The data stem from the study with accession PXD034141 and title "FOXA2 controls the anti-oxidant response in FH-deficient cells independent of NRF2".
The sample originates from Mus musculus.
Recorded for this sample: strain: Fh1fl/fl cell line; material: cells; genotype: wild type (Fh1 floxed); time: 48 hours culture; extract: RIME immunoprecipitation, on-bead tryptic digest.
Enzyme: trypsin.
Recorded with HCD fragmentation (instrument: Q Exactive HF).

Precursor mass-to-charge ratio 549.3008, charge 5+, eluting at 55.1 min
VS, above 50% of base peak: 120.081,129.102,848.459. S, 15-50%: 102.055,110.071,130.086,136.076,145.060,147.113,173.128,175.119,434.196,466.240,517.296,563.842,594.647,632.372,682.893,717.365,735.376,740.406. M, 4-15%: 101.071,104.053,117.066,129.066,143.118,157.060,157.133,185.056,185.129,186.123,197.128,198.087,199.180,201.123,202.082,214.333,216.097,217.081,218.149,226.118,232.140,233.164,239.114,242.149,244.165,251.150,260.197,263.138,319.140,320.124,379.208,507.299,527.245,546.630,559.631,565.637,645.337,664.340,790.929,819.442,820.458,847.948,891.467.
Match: AVAHSPTALISGGTDTHLVIRPLMER, probability 99%
Mods: none; Elemental formula: C119H200N36O36S; Calculated monoisotopic mass: 2741.4647 Da; Intensity explained: 55%; Backbone bonds with an ion: 17 of 25; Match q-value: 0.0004; From protein: U3 small nucleolar RNA-associated protein 4 homolog (Utp4, Q8R2N2); Position in protein: 292-317; Organism: Mus musculus; Order not shown by the fragments: A1-A3, P6-T7, V19-R21, P22-E25
Peak identities: 102.055 [imm E], 104.053 [imm M], 110.071 [imm H], 117.066 [internal SG-CO], 143.118 [a2], 145.060 [internal SG], 157.133 [internal AL-CO], 173.128 [internal IS-CO], 175.119 [y1], 185.129 [internal AL], 198.087 [internal GGT-H2O], 201.123 [internal IS], 202.082 [internal SGG], 216.097 [internal GGT], 217.081 [internal TD], 239.114 [internal TH], 242.149 [b3], 251.150 [internal HL], 379.208 [b4], 466.240 [b5], 507.299 [y8²⁺], 546.630 [y14³⁺], 563.842 [y9²⁺], 565.637 [y15³⁺], 594.647 [y16³⁺], 632.372 [y10²⁺], 645.337 [y5], 664.340 [b7], 682.893 [y11²⁺], 717.365 [b8-H2O], 735.376 [b8], 740.406 [y12²⁺], 790.929 [y13²⁺], 819.442 [y14²⁺], 847.948 [y15²⁺], 848.459 [b9], 891.467 [y16²⁺]